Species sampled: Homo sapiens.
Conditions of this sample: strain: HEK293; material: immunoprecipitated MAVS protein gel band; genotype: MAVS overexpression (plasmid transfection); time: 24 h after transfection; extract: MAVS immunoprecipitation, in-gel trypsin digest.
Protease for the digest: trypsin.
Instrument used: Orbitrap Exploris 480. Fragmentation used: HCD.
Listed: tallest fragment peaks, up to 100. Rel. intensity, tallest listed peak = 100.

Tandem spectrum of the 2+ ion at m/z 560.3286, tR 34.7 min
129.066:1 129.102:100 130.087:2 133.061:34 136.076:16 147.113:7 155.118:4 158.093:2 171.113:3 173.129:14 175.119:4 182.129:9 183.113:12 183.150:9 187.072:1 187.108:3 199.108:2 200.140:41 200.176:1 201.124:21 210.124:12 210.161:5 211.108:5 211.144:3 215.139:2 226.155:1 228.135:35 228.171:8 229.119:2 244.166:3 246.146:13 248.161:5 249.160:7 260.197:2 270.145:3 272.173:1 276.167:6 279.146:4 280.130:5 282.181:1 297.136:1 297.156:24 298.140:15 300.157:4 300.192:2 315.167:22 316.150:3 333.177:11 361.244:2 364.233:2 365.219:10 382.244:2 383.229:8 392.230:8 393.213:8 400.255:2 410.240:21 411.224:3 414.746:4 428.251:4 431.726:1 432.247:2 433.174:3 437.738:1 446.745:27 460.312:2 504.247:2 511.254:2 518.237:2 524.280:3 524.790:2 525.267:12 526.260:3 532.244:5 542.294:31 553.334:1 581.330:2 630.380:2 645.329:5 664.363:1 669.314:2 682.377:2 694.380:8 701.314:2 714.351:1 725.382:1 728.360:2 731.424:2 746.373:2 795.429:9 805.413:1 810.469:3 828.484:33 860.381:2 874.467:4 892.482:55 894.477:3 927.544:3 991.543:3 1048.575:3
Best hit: KVPTSM[+15.9949]VLTK
Confidence in the match: 99%
Competing matches: none in contention
Modified residues: oxidation on M6 | Error: +5.1 ppm | Bond coverage: 8 of 9 | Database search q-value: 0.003 | Residues whose order the peaks leave open: S5-M6
Identified fragments:
y1-18	129.102
y1-17	130.087
y1	147.113
a2	200.176
b2-18	210.161
b2-17	211.144
b2	228.171
y2	248.161
y3	361.244
y8-64^2	414.746
y8-18^2	437.738
y8^2	446.745
y4	460.312
y6-64	630.380
y6	694.380
y7	795.429
y8-64	828.484
y8-18	874.467
y8	892.482
y9	991.543